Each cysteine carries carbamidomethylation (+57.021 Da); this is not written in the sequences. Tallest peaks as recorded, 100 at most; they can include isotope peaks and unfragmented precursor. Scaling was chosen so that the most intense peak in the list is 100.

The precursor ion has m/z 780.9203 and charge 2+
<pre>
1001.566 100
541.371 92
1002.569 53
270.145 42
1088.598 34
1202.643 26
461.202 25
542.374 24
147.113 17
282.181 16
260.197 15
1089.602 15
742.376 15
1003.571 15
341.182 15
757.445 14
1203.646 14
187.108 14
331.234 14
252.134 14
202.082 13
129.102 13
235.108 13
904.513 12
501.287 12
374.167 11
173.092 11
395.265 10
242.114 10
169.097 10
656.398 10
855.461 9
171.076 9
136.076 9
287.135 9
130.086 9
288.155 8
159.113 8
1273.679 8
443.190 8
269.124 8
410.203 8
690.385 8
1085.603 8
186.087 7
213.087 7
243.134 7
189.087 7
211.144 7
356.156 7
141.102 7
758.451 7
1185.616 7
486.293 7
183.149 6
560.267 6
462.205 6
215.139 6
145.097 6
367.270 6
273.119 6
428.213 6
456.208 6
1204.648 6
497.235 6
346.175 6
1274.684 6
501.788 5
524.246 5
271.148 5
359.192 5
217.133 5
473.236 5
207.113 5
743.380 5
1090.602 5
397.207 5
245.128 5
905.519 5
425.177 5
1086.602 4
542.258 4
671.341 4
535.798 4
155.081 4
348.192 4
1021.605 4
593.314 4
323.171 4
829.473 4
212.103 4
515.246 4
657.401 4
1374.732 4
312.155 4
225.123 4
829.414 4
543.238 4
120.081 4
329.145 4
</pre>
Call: VSTANSPFTDPLAIK 0.99
Modified residues: none; Calculated monoisotopic mass: 1559.8195 Da; Precursor mass error: +4.2 ppm; Intensity explained: 81%; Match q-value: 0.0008; Source protein: Alcohol dehydrogenase, class IV (SAMN05660923_02423, A0A1H3C944); Measured neutral mass: 1559.826 Da; Peptide ends: one end was not made by the enzyme; Order not fixed by the main ion series: V1-S2, P11-L12
Annotated peaks:
y1	147.113
y2	260.197
y3	331.234
y5	541.371
y6	656.398
y7	757.445
y8	904.513
y9	1001.566
y9^2+	501.287
y10	1088.598
y11	1202.643
y12	1273.679
y13	1374.732
b2	187.108
b3	288.155
b4	359.192
b5	473.236
b6	560.267
y1-H2O	129.102
y1-NH3	130.086
y10-H2O^2+	535.798
y11-NH3	1185.616
y11-NH3^2+	593.314
b2-H2O	169.097
b3-H2O	270.145
b4-H2O	341.182
b5-NH3	456.208
b6-H2O	542.258
b6-NH3	543.238
a2	159.113
int(TA-CO)	145.097
int(TA-H2O)	155.081
int(ST-H2O)	171.076
int(TA)	173.092
int(PL-CO)	183.149
int(AN)	186.087
int(ST)	189.087
int(NS)	202.082
int(PL)	211.144
int(DP)	213.087
int(PF-CO)	217.133
int(PF)	245.128
int(TAN-H2O)	269.124
int(ANS)	273.119
int(PLA)	282.181
int(TAN)	287.135
int(PFT)	346.175
int(STAN)	374.167
int(PLAI)	395.265
int(DPLA)	397.207
int(PFTD)	461.202
int(PFTDPL)	671.341
imm. F	120.081
b3-H2O iso1	271.148
int(PFTD) iso1	462.205
y9^2+ iso1	501.788
y5 iso1	542.374
y6 iso1	657.401
y7 iso1	758.451
y8 iso1	905.519
y9 iso1	1002.569
y9 iso2	1003.571
y10 iso1	1089.602
y10 iso2	1090.602
y11 iso1	1203.646
y11 iso2	1204.648
y12 iso1	1274.684

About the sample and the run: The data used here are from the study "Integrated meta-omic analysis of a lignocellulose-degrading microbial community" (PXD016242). Sample details: organism: SEM1b microbial consortium (Ruminiclostridium thermocellum, Coprothermobacter proteolyticus, Methanothermobacter thermautotrophicus and others); material: cells from culture; medium: spruce cellulose medium; time: 38 h. Digestion of the proteins employed trypsin. Spectra were recorded on Q Exactive using HCD fragmentation.